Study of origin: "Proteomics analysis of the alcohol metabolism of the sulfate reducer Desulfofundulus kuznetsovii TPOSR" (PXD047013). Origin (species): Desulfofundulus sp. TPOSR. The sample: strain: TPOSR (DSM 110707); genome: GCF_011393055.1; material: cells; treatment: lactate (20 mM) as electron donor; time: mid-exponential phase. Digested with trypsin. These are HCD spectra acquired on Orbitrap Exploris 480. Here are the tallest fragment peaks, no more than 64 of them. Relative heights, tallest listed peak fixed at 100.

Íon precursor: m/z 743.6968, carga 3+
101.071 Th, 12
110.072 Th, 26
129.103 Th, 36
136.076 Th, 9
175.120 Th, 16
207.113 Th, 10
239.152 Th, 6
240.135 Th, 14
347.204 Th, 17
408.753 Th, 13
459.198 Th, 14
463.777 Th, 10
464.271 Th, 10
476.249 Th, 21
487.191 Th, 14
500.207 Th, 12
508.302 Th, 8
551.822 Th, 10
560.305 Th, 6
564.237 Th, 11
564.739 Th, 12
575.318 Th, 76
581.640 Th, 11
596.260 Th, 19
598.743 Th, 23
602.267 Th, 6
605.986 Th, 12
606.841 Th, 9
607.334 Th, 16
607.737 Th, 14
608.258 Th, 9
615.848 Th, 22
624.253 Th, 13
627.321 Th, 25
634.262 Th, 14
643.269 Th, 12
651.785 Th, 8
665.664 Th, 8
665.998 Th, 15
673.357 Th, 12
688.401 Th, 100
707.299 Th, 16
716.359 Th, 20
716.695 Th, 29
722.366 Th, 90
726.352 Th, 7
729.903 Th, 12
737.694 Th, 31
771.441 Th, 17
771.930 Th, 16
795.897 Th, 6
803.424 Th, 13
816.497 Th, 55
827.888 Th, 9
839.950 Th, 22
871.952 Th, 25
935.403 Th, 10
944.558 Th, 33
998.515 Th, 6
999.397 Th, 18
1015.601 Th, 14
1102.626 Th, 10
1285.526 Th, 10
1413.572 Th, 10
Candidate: AYDHHM(ox)LDQSAQKIVETAR, probability 99%
Precursor mass error: +1.9 ppm; Share of listed intensity explained: 81%; Cleavages seen: 16 of 18; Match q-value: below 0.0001; Order taken from the database: A1-Y2, T17-A18
Fragment ions: 175.120 [y1], 347.204 [y3], 476.249 [y4], 575.318 [y5], 688.401 [y6], 816.497 [y7], 408.753 [y7²⁺], 944.558 [y8], 1015.601 [y9], 508.302 [y9²⁺], 1102.626 [y10], 551.822 [y10²⁺], 615.848 [y11²⁺], 673.357 [y12²⁺], 729.903 [y13²⁺], 803.424 [y14²⁺], 871.952 [y15²⁺], 627.321 [y16³⁺], 665.664 [y17³⁺], 487.191 [b4], 624.253 [b5], 999.397 [b8], 500.207 [b8²⁺], 564.237 [b9²⁺], 1285.526 [b11], 643.269 [b11²⁺], 1413.572 [b12], 707.299 [b12²⁺], 827.888 [b14²⁺], 463.777 [y8-H2O²⁺], 464.271 [y8-NH3²⁺], 606.841 [y11-H2O²⁺], 607.334 [y11-NH3²⁺], 839.950 [y15-CH4SO²⁺], 935.403 [b8-CH4SO], 598.743 [b10-H2O²⁺], 634.262 [b11-H2O²⁺], 207.113 [a2], 459.198 [a4], 596.260 [a5], 722.366 [precursor-CH4SO³⁺], 737.694 [precursor-H2O³⁺], 101.071 [Imm-Q], 110.072 [Imm-H], 136.076 [Imm-Y], 564.739 [b9²⁺ 13C], 665.998 [y17³⁺ 13C]